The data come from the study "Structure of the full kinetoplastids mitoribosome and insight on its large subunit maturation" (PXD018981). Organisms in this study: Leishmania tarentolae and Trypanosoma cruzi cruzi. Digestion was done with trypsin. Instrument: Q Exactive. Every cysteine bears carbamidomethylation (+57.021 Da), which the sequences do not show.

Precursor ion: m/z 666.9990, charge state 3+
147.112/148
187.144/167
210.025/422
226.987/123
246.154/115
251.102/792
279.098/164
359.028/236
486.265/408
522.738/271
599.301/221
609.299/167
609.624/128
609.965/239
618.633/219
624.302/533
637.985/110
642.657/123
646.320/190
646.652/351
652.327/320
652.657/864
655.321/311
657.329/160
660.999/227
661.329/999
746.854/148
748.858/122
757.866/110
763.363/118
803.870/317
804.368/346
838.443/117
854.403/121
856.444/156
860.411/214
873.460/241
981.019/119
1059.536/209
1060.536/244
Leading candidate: TLRDPTATVPSFEAISQK and a calcium ion in place of two protons (+37.947 Da), position not fixed by the fragments
Probability correct: 40%
Other possibilities: none close
Fragment ions: 147.112 (y1+) | 187.144 (a2+) | 486.265 (b4+) | 522.738 (y9++) | 660.999 (p-H2O+++) | 661.329 (p-NH3+++) | 748.858 (y14-NH3++) | 838.443 (b8-H2O+) | 854.403 (b16-NH3++) | 856.444 (b8+)